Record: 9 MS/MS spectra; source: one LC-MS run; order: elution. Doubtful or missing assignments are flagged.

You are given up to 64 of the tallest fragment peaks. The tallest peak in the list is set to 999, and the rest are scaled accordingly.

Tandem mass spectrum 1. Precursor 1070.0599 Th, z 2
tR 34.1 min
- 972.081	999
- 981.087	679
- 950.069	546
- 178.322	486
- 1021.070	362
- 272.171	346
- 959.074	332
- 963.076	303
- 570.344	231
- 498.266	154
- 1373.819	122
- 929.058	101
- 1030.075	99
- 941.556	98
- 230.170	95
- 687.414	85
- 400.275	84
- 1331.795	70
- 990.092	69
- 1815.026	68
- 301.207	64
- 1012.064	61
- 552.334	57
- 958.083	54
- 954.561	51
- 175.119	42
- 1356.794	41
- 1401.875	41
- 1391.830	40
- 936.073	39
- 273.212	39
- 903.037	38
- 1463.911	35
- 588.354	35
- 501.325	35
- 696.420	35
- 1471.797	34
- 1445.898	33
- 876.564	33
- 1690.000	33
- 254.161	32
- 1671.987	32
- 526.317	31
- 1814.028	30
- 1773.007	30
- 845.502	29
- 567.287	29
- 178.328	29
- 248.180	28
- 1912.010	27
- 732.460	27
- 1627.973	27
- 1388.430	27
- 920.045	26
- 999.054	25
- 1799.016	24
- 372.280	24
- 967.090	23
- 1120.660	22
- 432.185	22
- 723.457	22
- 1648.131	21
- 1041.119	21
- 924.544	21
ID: [+229.1629]-AVTS[+79.9663]PPRVK[+229.1629]S[+79.9663]PEPR 99%
Chemical formula: C82[13C]8H155N23[15N]2O30P2; Share of listed intensity explained: 26%; Cleavages seen: 7 of 13; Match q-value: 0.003; Protein match: Titin (Ttn, A2ASS6); Observed mass: 2138.105 Da
Ion assignments: y1+ (175.119), cleaved tag (230.170), y2-H2O+ (254.161), y2+ (272.171), a1+ (273.212), b1+ (301.207), a2+ (372.280), b2+ (400.275), y4+ (498.266), b3+ (501.325), y5-H3PO4+ (567.287), b4-H3PO4+ (570.344), y10-H3PO4++ (687.414), y6-H3PO4+ (924.544), p-H3PO4++ (1021.070), y10-H3PO4+ (1373.819), y10+ (1471.797)

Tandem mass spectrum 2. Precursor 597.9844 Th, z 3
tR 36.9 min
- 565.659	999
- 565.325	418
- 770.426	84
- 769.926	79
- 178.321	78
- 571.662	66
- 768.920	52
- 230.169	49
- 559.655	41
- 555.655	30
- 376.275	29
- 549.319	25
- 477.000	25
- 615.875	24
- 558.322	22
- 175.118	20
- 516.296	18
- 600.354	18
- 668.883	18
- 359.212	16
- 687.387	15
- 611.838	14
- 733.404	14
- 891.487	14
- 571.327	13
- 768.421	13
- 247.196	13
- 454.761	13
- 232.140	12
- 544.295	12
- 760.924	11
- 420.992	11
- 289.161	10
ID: [+229.1629]-ELGASVSK[+229.1629]YS[+79.9663]GR 85% or [+229.1629]-ELGASVS[+79.9663]K[+229.1629]YSGR 15%
Chemical formula: C69[13C]8H129N18[15N]2O26P; Share of listed intensity explained: 26%; Cleavages seen: 6 of 11; Protein match: Junctophilin-1 (Jph1, Q9ET80); Observed mass: 1790.931 Da
Ion assignments for the first candidate: y1+ (175.118), cleaved tag (230.169), y2+ (232.140), b1+ (359.212), y6-H3PO4++ (454.761), p-H3PO4+++ (565.325), b4+ (600.354), y10-H3PO4++ (611.838), b8++ (615.875), b5+ (687.387)

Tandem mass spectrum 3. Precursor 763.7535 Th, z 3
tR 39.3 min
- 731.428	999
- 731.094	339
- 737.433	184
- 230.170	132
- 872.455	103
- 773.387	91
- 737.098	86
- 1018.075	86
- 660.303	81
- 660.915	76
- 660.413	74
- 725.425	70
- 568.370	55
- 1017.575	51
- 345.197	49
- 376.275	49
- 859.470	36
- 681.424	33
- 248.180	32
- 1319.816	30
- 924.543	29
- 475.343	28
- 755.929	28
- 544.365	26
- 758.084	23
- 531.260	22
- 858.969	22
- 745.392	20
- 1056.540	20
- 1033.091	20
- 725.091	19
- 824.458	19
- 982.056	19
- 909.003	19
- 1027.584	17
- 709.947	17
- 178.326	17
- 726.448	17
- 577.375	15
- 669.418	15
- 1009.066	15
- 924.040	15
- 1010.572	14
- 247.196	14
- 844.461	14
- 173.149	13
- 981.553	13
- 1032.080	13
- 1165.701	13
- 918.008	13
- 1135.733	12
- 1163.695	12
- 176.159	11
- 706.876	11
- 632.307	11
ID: [+229.1629]-DGEEIVPSPK[+229.1629]HS[+79.9663]VK[+229.1629] 99%
Chemical formula: C90[13C]12H169N21[15N]3O32P; Share of listed intensity explained: 45%; Cleavages seen: 10 of 13; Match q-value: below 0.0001; Protein match: Titin (Ttn, A2ASS6); Observed mass: 2288.239 Da
Ion assignments: cleaved tag (230.170), b1+ (345.197), y1+ (376.275), y2+ (475.343), b3+ (531.260), y3-H3PO4+ (544.365), y6-H3PO4++ (568.370), a4+ (632.307), b4+ (660.303), y8-H3PO4++ (660.413), y8-H3PO4++ isotope (660.915), y4-H3PO4+ (681.424), y9-H3PO4++ (709.947), p-H3PO4+++ (731.094), a5+ (745.392), b10++ (755.929), p-NH3+++ (758.084), b5+ (773.387), b11++ (824.458), a6+ (844.461), b12-H3PO4++ (858.969), b12-H3PO4++ isotope (859.470), b6+ (872.455), y13-H3PO4++ (924.040), y13-H3PO4++ isotope (924.543), b8+ (1056.540), y6-H3PO4+ (1135.733), y8-H3PO4+ (1319.816)

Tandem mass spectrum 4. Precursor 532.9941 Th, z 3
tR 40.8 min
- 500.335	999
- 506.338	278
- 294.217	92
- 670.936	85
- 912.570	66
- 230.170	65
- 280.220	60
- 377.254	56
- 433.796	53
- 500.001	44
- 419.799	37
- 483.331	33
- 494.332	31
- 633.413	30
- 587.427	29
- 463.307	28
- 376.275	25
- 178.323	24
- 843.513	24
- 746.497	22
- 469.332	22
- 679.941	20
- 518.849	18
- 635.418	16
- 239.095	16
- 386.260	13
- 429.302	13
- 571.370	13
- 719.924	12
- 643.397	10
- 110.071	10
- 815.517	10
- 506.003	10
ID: [+229.1629]-K[+229.1629]PS[+79.9663]LVASK[+229.1629] 99%
Chemical formula: C61[13C]12H129N13[15N]3O20P; Share of listed intensity explained: 67%; Cleavages seen: 5 of 7; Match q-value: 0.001; Protein match: cAMP-regulated phosphoprotein 19 (Arpp19, P56212); Observed mass: 1595.960 Da
Ion assignments: cleaved tag (230.170), b1++ (294.217), y1+ (376.275), b3-H3PO4++ (377.254), b4-H3PO4++ (433.796), y2+ (463.307), b5-H3PO4++ (483.331), p-H3PO4+++ (500.335), b6-H3PO4++ (518.849), b1+ (587.427), y4+ (633.413), y5+ (746.497), y6-H3PO4+ (815.517), y7-H3PO4+ (912.570)

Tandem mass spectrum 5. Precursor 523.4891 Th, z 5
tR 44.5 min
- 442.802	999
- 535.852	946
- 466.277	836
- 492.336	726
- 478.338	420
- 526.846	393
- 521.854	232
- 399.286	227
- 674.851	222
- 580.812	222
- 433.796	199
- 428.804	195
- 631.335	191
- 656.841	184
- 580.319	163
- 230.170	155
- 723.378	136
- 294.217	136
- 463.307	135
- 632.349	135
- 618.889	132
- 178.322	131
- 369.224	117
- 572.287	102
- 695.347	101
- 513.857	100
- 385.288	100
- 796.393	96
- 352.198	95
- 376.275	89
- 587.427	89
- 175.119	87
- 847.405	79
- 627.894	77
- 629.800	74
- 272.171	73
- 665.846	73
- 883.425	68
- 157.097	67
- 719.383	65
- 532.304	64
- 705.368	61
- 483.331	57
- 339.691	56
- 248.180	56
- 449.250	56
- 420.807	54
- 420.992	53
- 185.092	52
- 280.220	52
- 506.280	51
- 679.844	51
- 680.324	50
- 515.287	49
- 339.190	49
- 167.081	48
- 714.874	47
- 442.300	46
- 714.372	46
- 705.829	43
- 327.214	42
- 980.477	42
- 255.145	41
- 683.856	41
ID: [+229.1629]-K[+229.1629]PLSVSPSTDGLRSPS[+79.9663]PPPR 90% or [+229.1629]-K[+229.1629]PLSVSPSTDGLRS[+79.9663]PSPPPR 10%
Chemical formula: C106[13C]8H192N29[15N]2O36P; Share of listed intensity explained: 69%; Cleavages seen: 12 of 19; Observed mass: 2612.409 Da
Ion assignments for the first candidate: internal SP-CO (157.097), internal SP-H2O (167.081), y1+ (175.119), internal SP (185.092), cleaved tag (230.170), y2-NH3+ (255.145), y2+ (272.171), b1++ (294.217), internal GLR (327.214), y3-NH3+ (352.198), y3+ (369.224), b3++ (399.286), b4-H2O++ (433.796), b4++ (442.802), y4-NH3+ (449.250), y4+ (466.277), b5-H2O++ (483.331), b5++ (492.336), b6-H2O++ (526.846), b6++ (535.852), y10++ (572.287), y11-H3PO4++ (580.812), b1+ (587.427), b8-H2O++ (618.889), b8++ (627.894), y11++ (629.800), y12-H3PO4++ (631.335), y6-H3PO4+ (632.349), y13-H3PO4++ (674.851), y12++ (680.324), y7-H3PO4+ (719.383), y14-H3PO4++ (723.378)

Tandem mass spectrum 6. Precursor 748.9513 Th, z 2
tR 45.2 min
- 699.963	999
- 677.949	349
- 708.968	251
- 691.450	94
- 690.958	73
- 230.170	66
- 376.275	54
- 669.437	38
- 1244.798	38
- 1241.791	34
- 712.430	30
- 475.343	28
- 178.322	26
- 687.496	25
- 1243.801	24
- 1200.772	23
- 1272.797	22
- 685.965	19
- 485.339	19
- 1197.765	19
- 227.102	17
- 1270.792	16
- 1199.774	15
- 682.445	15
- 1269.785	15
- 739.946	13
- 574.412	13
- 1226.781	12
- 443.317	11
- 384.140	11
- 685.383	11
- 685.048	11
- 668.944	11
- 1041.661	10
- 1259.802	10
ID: [+229.1629]-VRGTS[+79.9663]LVVK[+229.1629] 60% or [+229.1629]-VRGT[+79.9663]SLVVK[+229.1629] 35%
Protein match: Titin (Ttn, A2ASS6); Observed mass: 1495.888 Da
Ion assignments for the first candidate: cleaved tag (230.170), y1+ (376.275), y2+ (475.343), b2+ (485.339), y3+ (574.412), y4+ (687.496), p-H3PO4++ (699.963), b5-H3PO4+ (712.430), p-H2O++ (739.946)

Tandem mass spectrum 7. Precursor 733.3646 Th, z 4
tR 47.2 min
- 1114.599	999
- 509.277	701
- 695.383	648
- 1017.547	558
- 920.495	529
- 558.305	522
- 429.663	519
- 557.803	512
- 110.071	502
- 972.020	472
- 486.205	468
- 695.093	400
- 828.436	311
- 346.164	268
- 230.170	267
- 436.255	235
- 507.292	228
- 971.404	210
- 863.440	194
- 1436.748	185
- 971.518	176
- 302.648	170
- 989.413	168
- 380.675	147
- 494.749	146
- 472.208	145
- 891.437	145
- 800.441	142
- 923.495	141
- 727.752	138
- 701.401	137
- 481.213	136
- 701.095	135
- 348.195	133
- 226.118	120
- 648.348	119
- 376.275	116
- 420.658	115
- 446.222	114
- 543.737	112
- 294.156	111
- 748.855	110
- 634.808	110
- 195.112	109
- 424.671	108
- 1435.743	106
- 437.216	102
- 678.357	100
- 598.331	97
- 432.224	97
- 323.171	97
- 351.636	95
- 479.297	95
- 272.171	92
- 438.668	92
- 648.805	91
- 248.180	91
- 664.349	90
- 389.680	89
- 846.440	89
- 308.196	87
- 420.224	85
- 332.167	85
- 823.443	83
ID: [+229.1629]-RC[+45.9877]S[+79.9663]SSLPPIQAPSHPPPQPPTQPR 95%
Chemical formula: C121[13C]4H202N36[15N]O38PS2; Share of listed intensity explained: 71%; Cleavages seen: 13 of 23; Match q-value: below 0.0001; Protein match: Rho GTPase-activating protein 17 (Arhgap17, Q3UIA2); Observed mass: 2929.429 Da
Ion assignments: imm(H) (110.071), internal PP (195.112), internal PQ (226.118), cleaved tag (230.170), y2+ (272.171), b3-H3PO4++ (302.648), internal LPP (308.196), internal PPQ (323.171), b4-H3PO4++ (346.164), y6++ (348.195), b3++ (351.636), b5-H3PO4++ (389.680), internal PPPQ (420.224), b5-H2O++ (429.663), internal PPIQ (436.255), b5++ (438.668), b6-H3PO4++ (446.222), b6-H2O++ (486.205), b7-H3PO4++ (494.749), internal PPIQA (507.292), y9++ (509.277), b7++ (543.737), y10++ (557.803), y10++ isotope (558.305), y5+ (598.331), b9++ (648.805), y6-NH3+ (678.357), y6+ (695.383), y7+ (823.443), b6-H3PO4+ (891.437), y8+ (920.495), b6-H2O+ (971.404), y18++ (971.518), b6+ (989.413), y9+ (1017.547), y10+ (1114.599), y13+ (1435.743), y13+ isotope (1436.748)

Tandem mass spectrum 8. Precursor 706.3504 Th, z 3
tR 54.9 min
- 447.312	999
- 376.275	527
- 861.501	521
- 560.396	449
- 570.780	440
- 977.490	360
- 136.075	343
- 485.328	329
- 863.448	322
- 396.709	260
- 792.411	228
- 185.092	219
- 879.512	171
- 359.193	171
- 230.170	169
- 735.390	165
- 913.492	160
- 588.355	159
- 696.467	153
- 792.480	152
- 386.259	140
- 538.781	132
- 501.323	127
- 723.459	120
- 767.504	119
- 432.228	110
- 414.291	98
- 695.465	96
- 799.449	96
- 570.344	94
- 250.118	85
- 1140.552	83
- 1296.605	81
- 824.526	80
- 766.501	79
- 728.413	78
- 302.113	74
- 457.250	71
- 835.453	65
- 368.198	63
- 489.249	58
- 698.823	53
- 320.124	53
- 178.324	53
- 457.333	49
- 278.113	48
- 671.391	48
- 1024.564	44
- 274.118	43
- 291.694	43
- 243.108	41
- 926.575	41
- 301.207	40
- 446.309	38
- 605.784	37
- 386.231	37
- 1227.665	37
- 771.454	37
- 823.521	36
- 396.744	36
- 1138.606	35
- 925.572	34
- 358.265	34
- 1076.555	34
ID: [+229.1629]-ALSSM[+15.9949]GANYSS[+79.9663]YLAK[+229.1629] 95%
Chemical formula: C84[13C]8H148N19[15N]2O31PS; Share of listed intensity explained: 65%; Cleavages seen: 13 of 14; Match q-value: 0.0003; Protein match: Troponin T, fast skeletal muscle (Tnnt3, Q9QZ47); Observed mass: 2116.029 Da
Ion assignments: imm(Y) (136.075), cleaved tag (230.170), internal GAN (243.108), internal NY-CO (250.118), internal NY (278.113), b1+ (301.207), y1-H2O+ (358.265), y1+ (376.275), y5-H3PO4++ (396.744), b2+ (414.291), y2+ (447.312), y6++ (489.249), b3+ (501.323), y3+ (560.396), b4-H2O+ (570.344), y7++ (570.780), b4+ (588.355), b5-CH4SO+ (671.391), y4+ (723.459), b6-CH4SO+ (728.413), b5+ (735.390), b6+ (792.411), y5-H3PO4+ (792.480), b7-CH4SO+ (799.449), a7+ (835.453), b7+ (863.448), y6-H3PO4+ (879.512), b8-CH4SO+ (913.492), b8+ (977.490), b9-CH4SO+ (1076.555), b9+ (1140.552), y9-H3PO4+ (1227.665), b11-H3PO4+ (1296.605)

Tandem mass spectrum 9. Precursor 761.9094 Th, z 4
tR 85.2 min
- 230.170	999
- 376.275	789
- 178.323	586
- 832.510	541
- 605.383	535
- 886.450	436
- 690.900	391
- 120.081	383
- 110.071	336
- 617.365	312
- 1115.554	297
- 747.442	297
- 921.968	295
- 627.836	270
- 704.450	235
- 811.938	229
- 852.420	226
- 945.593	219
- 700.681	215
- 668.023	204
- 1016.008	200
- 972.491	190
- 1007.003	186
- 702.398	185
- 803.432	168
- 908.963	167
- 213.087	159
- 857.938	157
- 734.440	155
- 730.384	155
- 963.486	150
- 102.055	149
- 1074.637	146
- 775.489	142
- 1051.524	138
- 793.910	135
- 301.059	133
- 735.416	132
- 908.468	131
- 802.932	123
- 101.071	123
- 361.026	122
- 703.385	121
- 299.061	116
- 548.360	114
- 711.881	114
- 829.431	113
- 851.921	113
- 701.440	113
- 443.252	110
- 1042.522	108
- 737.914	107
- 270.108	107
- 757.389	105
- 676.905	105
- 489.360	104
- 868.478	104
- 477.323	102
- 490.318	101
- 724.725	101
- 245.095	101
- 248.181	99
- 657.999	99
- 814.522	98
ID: [+229.1629]-SVRPTDSNVS[+79.9663]PAISIHEIGAVGATK[+229.1629] 80% or [+229.1629]-SVRPTDS[+79.9663]NVSPAISIHEIGAVGATK[+229.1629] 15%
Protein match: Phosphorylase b kinase regulatory subunit alpha, skeletal muscle isoform (Phka1, P18826); Observed mass: 3043.608 Da
Ion assignments for the first candidate: imm(E) (102.055), imm(H) (110.071), cleaved tag (230.170), y1+ (376.275), b6++ (443.252), y2+ (477.323), y3+ (548.360), y4+ (605.383), b10-H3PO4++ (627.836), b17+++ (700.681), y5+ (704.450), b12-H3PO4++ (711.881), b19+++ (757.389), y6+ (775.489), b14-H3PO4++ (811.938), y7+ (832.510), b14-H2O++ (851.921), b14-NH3++ (852.420), b6-NH3+ (868.478), b15-H2O++ (908.468), b15-NH3++ (908.963), y8+ (945.593), y9+ (1074.637)

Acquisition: The sample was sourced from Mus musculus. Sample details: strain: C57BL/6J; material: quadriceps muscle; extract: TiO2 phosphopeptide enrichment (acetyl-lysine flow-through); sex: female; mixed groups: young, aged, aged + Corylin, pooled reference. The protease here was trypsin. Spectra from Orbitrap Fusion Lumos.